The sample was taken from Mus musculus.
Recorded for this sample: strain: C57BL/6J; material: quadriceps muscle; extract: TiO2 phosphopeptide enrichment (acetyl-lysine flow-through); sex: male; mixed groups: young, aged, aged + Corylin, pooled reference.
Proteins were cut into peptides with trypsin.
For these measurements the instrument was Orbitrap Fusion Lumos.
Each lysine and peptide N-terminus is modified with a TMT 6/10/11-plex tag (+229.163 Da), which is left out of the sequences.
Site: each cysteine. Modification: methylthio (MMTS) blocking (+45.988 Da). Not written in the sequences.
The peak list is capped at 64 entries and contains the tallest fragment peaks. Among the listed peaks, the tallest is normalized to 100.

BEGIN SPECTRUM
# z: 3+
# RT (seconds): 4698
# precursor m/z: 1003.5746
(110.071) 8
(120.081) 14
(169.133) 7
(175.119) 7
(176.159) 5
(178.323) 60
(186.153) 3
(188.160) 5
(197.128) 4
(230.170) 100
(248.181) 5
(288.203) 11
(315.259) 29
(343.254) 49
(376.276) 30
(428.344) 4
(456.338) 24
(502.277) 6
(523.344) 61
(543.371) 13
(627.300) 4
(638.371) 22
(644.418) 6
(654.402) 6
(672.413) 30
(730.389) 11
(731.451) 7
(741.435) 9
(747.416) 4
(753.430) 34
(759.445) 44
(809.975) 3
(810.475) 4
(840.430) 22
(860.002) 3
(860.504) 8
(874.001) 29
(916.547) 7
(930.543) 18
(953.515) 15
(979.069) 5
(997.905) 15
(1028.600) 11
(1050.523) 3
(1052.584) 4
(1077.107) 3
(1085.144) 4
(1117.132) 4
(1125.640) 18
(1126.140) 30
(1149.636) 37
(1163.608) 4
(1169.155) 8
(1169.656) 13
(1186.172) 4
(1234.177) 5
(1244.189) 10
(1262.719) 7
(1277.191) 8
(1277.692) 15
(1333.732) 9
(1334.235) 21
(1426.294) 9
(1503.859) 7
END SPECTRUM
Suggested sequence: ILSESPPPARLDIQLPVISDDFK
Assignment confidence: secure
Elemental formula: C132[13C]8H228N30[15N]2O40; Calculated monoisotopic mass: 3007.7000 Da; Share of listed intensity explained: 82%; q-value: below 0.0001; Species: Mus musculus; Neutral mass: 3007.702 Da; Residues whose order the peaks leave open: P7-D12, S19-D20
Fragment annotation: 376.276 y1 +K | 523.344 y2 +F | 638.371 y3 +D | 840.430 y5 +SD | 953.515 y6 +I | 1052.584 y7 +V | 1149.636 y8 +P | 1262.719 y9 +L | 1503.859 y11 +IQ | 1077.107 y17²⁺ | 1125.640 y18²⁺ +P | 1169.155 y19²⁺ +S | 1277.191 y21²⁺ +SE | 1333.732 y22²⁺ +L | 343.254 b1 +I | 456.338 b2 +L | 543.371 b3 +S | 672.413 b4 +E | 759.445 b5 +S | 753.430 b12²⁺ | 809.975 b13²⁺ +I | 874.001 b14²⁺ +Q | 930.543 b15²⁺ +L | 979.069 b16²⁺ +P | 1028.600 b17²⁺ +V | 1085.144 b18²⁺ +I | 1186.172 b20²⁺ +SD | 1117.132 y18-NH3²⁺ | 654.402 b4-H2O | 741.435 b5-H2O | 315.259 a1 | 428.344 a2 | 644.418 a4 | 731.451 a5 | 997.905 precursor-NH3³⁺ | 169.133 internal-PV-CO | 197.128 internal-PV | 627.300 internal-PVISDD | 120.081 immonium F | 230.170 intact tag | 810.475 b13²⁺ isotope | 1126.140 y18²⁺ isotope | 1169.656 y19²⁺ isotope | 1277.692 y21²⁺ isotope | 1334.235 y22²⁺ isotope